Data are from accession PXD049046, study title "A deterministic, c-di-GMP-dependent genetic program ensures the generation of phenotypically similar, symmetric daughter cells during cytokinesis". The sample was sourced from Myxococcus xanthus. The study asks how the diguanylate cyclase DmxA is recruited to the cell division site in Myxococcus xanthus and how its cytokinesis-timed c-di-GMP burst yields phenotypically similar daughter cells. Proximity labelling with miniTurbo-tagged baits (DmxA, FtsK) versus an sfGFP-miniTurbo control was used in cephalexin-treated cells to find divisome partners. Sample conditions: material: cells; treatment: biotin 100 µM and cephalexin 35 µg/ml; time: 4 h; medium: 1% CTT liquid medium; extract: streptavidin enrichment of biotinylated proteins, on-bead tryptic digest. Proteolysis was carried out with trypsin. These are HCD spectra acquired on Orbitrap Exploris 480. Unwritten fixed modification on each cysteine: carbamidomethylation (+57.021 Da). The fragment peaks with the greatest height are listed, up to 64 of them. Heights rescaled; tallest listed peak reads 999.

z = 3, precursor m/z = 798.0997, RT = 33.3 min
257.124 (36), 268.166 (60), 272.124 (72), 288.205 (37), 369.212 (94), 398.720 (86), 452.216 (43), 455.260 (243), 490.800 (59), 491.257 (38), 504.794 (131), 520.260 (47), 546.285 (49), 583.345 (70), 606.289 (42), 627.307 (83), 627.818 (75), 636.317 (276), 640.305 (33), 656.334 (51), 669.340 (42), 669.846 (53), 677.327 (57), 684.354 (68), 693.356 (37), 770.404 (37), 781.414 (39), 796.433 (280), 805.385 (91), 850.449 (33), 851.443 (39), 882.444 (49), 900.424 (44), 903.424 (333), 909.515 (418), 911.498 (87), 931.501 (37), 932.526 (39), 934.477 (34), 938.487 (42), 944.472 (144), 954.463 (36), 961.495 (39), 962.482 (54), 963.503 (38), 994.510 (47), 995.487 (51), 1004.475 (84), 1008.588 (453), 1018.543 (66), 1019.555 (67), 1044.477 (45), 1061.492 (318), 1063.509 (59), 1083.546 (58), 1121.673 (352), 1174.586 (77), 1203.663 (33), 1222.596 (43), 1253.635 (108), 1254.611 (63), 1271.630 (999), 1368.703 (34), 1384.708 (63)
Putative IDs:
- KGPLGSAGQLVIPIGTPMEEIER [90%]
Calculated monoisotopic mass: 2391.2832 Da | Precursor error: -2.5 ppm | Share of listed intensity explained: 70% | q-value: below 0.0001 | Order not shown by the fragments: K1-Q9, P17-E19, E20-R23
Fragment annotation:
1271.630 → y11
1008.588 → b11
909.515 → b10
1121.673 → b12
903.424 → y7
1061.492 → y9
796.433 → b9
636.317 → y11++
455.260 → b10++
504.794 → b11++
1253.635 → y11-H2O
369.212 → internal-PIGT
398.720 → b9++
1004.475 → y8
627.307 → y11-H2O++
1174.586 → y10
684.354 → y12-NH3++
1384.708 → y12
1254.611 → y11-NH3
268.166 → internal-GPL
546.285 → y4
1044.477 → y9-NH3
452.216 → y7++
961.495 → y18-H2O++
257.124 → internal-AGQ